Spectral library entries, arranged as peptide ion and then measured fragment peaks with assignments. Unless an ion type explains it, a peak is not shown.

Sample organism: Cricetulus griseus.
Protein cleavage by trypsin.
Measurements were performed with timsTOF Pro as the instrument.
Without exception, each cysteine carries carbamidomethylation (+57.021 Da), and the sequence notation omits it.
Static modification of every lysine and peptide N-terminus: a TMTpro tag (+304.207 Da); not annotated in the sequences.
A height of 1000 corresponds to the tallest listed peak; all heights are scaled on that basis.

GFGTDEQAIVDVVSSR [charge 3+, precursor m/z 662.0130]
BEGIN PEAKS
{120.0820, 514} imm F
{349.1830, 93} y3
{362.2350, 91} b1
{509.3040, 274} b2
{547.3190, 443} y5
{566.3240, 283} b3
{649.3630, 255} b4-18
{667.3700, 386} b4
{761.4130, 1000} y7
{764.3900, 103} b5-18
{782.3970, 886} b5
{874.4990, 443} y8
{911.4460, 456} b6
{945.5350, 421} y9
{1039.5010, 108} b7
END PEAKS
Match confidence: 99%

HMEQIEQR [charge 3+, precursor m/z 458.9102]
BEGIN PEAKS
{101.0720, 66} imm Q
{110.0740, 1000} imm H
{175.1210, 42} y1
{305.2150, 45} cleaved tag
{432.2210, 55} y3
{442.2770, 116} b1
{673.3640, 51} y5
{802.4040, 83} y6
END PEAKS
Match confidence: 98%